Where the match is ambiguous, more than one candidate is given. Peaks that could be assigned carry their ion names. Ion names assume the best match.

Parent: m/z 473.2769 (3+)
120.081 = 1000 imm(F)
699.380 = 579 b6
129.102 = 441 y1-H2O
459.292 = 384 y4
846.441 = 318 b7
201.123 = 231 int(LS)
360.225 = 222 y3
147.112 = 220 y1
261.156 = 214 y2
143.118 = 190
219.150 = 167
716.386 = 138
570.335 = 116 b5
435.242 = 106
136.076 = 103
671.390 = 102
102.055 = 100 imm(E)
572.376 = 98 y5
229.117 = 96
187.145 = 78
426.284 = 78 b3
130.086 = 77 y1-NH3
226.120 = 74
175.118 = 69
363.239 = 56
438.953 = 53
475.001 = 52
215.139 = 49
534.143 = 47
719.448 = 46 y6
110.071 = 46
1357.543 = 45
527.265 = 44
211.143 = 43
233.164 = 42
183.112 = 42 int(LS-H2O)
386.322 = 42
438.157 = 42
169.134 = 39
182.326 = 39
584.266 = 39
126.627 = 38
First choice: [+57.0215]-RVLSGEFIVVNK (prob. 65%); else none of these (prob. 35%)
Neutral mass: 1416.809 Da

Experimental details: Organism(s): Flavobacterium johnsoniae. Experimental condition: strain: CJ1827 (streptomycin-resistant derivative of ATCC 17061); material: cell lysate; medium: Casitone Yeast Extract (CYE); extract: anti-GFP co-immunoprecipitation after DSSO cross-linking. Proteins were proteolysed with trypsin. Recorded on Q Exactive Plus. The peak lists were processed by MaxQuant, which moves fragments of known charge to their 1+ m/z.